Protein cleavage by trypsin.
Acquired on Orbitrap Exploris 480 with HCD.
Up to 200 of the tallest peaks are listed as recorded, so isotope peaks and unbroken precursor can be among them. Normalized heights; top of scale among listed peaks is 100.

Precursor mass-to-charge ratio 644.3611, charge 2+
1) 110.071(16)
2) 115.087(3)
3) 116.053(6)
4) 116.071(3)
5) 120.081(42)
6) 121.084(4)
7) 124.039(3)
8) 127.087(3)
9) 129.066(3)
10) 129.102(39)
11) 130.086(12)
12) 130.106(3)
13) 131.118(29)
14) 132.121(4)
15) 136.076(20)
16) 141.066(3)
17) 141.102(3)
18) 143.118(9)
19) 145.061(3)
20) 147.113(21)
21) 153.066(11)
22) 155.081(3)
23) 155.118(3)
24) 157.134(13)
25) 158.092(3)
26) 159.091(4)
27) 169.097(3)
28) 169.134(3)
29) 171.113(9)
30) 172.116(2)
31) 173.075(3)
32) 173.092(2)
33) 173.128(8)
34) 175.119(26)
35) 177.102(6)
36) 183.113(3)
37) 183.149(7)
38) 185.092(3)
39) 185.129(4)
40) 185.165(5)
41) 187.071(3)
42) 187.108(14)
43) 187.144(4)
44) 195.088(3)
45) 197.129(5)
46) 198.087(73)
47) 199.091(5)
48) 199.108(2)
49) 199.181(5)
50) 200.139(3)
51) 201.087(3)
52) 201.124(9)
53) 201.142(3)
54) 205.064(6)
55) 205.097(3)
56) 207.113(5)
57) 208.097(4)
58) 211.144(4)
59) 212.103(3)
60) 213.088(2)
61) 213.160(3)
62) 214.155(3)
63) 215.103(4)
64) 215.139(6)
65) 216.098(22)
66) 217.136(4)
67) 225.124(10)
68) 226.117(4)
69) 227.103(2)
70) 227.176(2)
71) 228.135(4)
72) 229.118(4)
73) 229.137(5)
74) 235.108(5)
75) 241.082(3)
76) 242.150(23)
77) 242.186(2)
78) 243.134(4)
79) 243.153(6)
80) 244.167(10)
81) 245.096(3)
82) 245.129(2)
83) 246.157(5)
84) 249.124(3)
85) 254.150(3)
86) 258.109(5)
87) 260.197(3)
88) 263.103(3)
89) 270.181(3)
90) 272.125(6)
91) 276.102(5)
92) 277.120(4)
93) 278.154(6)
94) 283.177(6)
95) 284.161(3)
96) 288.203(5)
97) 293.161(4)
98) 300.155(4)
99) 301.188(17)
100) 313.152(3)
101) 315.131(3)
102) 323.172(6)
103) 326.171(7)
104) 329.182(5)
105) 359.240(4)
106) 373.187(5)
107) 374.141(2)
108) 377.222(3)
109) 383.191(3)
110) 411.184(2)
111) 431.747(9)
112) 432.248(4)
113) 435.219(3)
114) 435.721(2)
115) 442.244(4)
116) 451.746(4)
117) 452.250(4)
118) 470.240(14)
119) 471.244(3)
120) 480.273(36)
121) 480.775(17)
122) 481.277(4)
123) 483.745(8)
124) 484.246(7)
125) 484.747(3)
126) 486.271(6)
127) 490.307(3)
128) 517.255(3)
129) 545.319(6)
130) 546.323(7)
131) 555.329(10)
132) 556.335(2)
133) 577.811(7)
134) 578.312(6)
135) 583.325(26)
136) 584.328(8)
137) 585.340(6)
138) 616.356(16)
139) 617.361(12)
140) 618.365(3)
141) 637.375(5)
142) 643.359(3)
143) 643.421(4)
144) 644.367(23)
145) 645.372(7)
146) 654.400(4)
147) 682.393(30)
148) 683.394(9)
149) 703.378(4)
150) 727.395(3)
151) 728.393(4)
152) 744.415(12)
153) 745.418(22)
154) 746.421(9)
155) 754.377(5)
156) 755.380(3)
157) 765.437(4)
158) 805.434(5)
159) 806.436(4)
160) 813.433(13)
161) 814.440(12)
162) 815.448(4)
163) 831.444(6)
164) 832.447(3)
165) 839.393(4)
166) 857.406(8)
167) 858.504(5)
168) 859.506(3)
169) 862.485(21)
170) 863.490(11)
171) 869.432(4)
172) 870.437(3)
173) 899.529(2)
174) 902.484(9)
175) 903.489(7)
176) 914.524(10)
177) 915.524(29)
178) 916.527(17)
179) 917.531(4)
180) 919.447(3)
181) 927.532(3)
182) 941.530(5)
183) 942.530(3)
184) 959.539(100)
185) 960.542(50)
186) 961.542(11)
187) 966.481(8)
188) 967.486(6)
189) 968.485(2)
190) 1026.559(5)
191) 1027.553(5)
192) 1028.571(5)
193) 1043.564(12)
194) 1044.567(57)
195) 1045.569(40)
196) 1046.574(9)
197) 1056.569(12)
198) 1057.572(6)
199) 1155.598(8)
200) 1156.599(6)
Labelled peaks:
- y1 +K, 147.113
- y2 +M, 278.154
- y3 +V, 377.222
- y4 +I, 490.307
- y5 +F, 637.375
- y6 +Q, 765.437
- y7 +P, 862.485
- y7²⁺, 431.747
- y8 +P, 959.539
- y8²⁺, 480.273
- b2 +GS, 145.061
- b3 +A, 216.098
- b4 +I, 329.182
- y1-H2O, 129.102
- y1-NH3, 130.086
- b3-H2O, 198.087
- a4, 301.188
- int(PPQ), 323.172
- int(PQF), 373.187
- int(PPQF), 470.240
- int(PQFI), 486.271
- int(PPQFI), 583.325
- int(PQFIV), 585.340
- int(PPQFIV), 682.393
- Imm-F, 120.081
- Imm-F iso1, 121.084
- y1-H2O iso1, 130.106
- b3-H2O iso1, 199.091
- y7²⁺ iso1, 432.248
- int(PPQF) iso1, 471.244
- y8²⁺ iso1, 480.775
- y8²⁺ iso2, 481.277
- int(PPQFI) iso1, 584.328
- int(PPQFIV) iso1, 683.394
- y7 iso1, 863.490
- y8 iso1, 960.542
- y8 iso2, 961.542
Sequences that fit:
1) GSAIPPQFIVMK [almost certain]
Calculated monoisotopic mass: 1286.7057 Da; Precursor error: +1.5 ppm; Matched intensity: 38%; Bond coverage: 10 of 11; Neutral mass: 1286.708 Da; Stretches of unproven order: G1-S2